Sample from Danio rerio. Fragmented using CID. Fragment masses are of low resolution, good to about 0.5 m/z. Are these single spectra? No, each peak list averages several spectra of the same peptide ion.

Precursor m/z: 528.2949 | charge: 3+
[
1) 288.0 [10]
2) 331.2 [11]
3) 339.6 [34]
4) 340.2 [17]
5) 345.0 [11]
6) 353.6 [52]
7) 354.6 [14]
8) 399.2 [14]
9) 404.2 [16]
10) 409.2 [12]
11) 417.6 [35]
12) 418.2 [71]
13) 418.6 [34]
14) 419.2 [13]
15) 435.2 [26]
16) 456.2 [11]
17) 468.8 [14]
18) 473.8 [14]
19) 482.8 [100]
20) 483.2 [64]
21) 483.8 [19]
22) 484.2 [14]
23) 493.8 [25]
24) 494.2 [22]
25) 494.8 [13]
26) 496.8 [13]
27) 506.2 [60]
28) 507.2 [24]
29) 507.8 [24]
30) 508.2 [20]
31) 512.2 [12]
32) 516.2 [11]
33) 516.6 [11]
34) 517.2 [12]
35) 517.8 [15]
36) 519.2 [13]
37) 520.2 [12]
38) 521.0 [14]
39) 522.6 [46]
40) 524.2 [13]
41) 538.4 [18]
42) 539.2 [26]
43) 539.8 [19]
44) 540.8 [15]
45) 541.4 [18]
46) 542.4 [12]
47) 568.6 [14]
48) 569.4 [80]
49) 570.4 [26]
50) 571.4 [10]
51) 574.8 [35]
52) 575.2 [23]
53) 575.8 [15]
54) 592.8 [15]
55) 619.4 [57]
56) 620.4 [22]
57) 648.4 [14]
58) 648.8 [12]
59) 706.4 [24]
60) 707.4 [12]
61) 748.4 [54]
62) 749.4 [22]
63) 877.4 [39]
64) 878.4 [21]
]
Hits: {"RIEGLHEEIAFLR": "99%"}
Modified residues: none | Chemical formula: C71H115N21O20 | Theoretical neutral mass: 1581.8627 Da | Intensity explained: 56% | Bond coverage: 8 of 12
Fragment annotation: 435.2 y3 +FLR, 506.2 y4 +A, 619.4 y5 +I, 748.4 y6 +E, 877.4 y7 +E, 507.8 y8++ +H, 592.8 y10++ +GL, 399.2 b3 +RIE, 456.2 b4 +G, 569.4 b5 +L, 706.4 b6 +H, 353.6 b6++, 418.2 b7++ +E, 482.8 b8++ +E, 539.2 b9++ +I, 574.8 b10++ +A, 648.4 b11++ or y11-H2O++, 522.6 precursor-H2O+++, 507.2 y4 isotope, 570.4 b5 isotope, 620.4 y5 isotope, 707.4 b6 isotope, 749.4 y6 isotope, 878.4 y7 isotope